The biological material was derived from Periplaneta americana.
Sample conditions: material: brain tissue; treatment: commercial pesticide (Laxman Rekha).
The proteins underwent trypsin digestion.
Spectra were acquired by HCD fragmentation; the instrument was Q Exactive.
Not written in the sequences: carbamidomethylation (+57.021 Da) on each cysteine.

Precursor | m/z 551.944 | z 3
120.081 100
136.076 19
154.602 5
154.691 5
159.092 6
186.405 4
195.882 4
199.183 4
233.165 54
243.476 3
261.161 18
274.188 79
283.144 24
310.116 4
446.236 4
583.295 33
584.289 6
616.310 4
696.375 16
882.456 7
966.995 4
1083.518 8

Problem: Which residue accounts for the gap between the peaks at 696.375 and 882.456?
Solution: Here the gap is 186.081, a match for tryptophan (W) with its residue mass of 186.079.

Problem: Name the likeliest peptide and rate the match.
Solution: FLYFSNWLHGDVR
ID confidence: confident, 99%

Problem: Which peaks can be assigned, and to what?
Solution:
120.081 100 immonium F
136.076 19 immonium Y
154.602 5 n/a
154.691 5 n/a
159.092 6 immonium W
186.405 4 n/a
195.882 4 n/a
199.183 4 n/a
233.165 54 a2
243.476 3 n/a
261.161 18 b2
274.188 79 y2
283.144 24 y5-H2O²⁺
310.116 4 int(HGD)
446.236 4 y4
583.295 33 y5
584.289 6 n/a
616.310 4 n/a
696.375 16 y6
882.456 7 y7
966.995 4 n/a
1083.518 8 y9

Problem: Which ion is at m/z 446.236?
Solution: m/z 446.236, ion y4, the last 4 residues (GDVR), charge 1+.

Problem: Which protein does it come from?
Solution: Selenium-binding protein 1 (ANN_20622, A0ABQ8SDK2), residues 460 to 472.

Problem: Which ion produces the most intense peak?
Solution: The ion immonium F accounts for m/z 120.081: the immonium ion of phenylalanine.

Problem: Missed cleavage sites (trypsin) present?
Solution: There are none.